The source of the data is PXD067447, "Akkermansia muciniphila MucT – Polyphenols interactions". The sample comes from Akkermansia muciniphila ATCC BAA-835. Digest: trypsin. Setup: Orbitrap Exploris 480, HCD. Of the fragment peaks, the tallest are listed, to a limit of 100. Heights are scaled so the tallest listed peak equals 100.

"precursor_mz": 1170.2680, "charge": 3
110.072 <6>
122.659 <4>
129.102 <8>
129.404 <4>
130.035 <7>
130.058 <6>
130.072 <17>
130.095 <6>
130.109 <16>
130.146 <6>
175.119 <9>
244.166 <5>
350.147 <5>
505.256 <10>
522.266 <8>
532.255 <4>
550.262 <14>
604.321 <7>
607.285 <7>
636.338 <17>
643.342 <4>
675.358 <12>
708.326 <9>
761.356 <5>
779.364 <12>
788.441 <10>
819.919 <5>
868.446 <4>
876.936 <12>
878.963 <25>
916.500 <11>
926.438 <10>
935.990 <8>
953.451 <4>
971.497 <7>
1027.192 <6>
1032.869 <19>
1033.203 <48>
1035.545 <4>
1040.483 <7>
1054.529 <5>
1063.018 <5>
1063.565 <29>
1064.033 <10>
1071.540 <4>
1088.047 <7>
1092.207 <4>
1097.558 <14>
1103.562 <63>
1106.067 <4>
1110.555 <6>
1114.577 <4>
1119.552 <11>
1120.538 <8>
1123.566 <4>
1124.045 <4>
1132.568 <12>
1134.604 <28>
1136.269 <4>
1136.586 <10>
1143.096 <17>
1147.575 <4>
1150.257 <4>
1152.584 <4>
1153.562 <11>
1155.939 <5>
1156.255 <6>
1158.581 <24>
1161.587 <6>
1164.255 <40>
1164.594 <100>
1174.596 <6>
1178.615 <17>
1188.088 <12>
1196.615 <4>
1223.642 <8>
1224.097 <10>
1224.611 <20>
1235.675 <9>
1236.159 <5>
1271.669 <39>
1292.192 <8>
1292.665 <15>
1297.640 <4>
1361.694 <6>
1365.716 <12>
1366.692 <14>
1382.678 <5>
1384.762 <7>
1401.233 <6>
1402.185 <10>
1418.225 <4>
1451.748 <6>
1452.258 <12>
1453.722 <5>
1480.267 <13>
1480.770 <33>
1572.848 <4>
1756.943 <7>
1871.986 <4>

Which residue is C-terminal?
It is arginine (R).

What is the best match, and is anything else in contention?
1) LSPDHGTAFNLAGTGKANPSSTIHAFQLAVQMAR, confident

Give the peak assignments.
110.072 (imm(H)); 175.119 (y(1)+); 350.147 (PDH internal); 505.256 (y(4)+); 522.266 (a(5)+); 532.255 (b(5)-H2O+); 550.262 (b(5)+); 604.321 (y(5)+); 607.285 (b(6)+); 636.338 (y(11)++); 675.358 (y(6)+); 708.326 (b(7)+); 761.356 (b(8)-H2O+); 779.364 (b(8)+); 788.441 (y(7)+); 819.919 (b(17)++); 876.936 (b(18)++); 878.963 (y(16)++); 916.500 (y(8)+); 926.438 (b(9)+); 935.990 (y(17)++); 971.497 (y(18)++); 1035.545 (y(19)++); 1040.483 (b(10)+); 1063.018 (b(22)++); 1063.565 (y(9)+); 1103.562 (y(32)+++); 1106.067 (y(21)-NH3++); 1110.555 (b(23)-H2O++); 1114.577 (y(21)++); 1119.552 (b(23)++); 1132.568 (y(33)+++); 1134.604 (y(10)+); 1143.096 (y(22)++); 1153.562 (b(11)+); 1164.255 (precursor-H2O+++); 1164.594 (precursor-NH3+++); 1178.615 (y(23)++); 1188.088 (b(24)++); 1224.611 (b(12)+); 1271.669 (y(11)+); 1292.192 (y(25)++); 1365.716 (y(26)++); 1382.678 (b(14)+); 1384.762 (y(12)+); 1401.233 (y(27)++); 1451.748 (y(28)++); 1452.258 (y(28)++ 13C); 1480.267 (y(29)++); 1480.770 (y(29)++ 13C); 1572.848 (y(14)+); 1756.943 (y(16)+)